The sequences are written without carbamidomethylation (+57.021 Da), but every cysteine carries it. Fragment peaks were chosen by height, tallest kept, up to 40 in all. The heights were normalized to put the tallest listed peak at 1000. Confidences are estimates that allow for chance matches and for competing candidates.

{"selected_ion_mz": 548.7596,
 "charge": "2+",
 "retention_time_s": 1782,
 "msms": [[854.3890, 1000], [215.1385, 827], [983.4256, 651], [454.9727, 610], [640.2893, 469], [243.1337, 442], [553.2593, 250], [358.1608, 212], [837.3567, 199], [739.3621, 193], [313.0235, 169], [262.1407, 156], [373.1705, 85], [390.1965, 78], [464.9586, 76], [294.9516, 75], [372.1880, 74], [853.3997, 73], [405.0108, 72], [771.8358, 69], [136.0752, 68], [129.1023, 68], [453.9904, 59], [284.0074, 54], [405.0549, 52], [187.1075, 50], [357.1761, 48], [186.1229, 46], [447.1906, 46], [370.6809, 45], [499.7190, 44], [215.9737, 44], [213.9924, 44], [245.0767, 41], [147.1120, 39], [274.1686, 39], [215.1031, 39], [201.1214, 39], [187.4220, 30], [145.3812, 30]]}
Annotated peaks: 147.1120 [y1] | 262.1407 [y2] | 390.1965 [y3] | 553.2593 [y4] | 640.2893 [y5] | 739.3621 [y6] | 854.3890 [y7] | 983.4256 [y8] | 243.1337 [b2] | 358.1608 [b3] | 129.1023 [y1-H2O] | 372.1880 [y3-H2O] | 373.1705 [y3-NH3] | 837.3567 [y7-NH3] | 215.1385 [a2] | 187.1075 [internal VS] | 215.1031 [internal N(deam)V] | 245.0767 [internal EN(deam)] | 136.0752 [immonium Y]
Matches:
1. IEN(deam)VSYQDK | high
PTMs: deamidation on N3 | Chemical formula: C47H73N11O19 | Mass error: -3.4 ppm | Share of listed intensity explained: 74% | Backbone bonds with an ion: 8 of 8 | Species: Homo sapiens | Precursor neutral mass: 1095.505 Da | Stretches of unproven order: none

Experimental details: The sample was prepared from Homo sapiens. Cleavage enzyme: trypsin. The fragments were produced by HCD.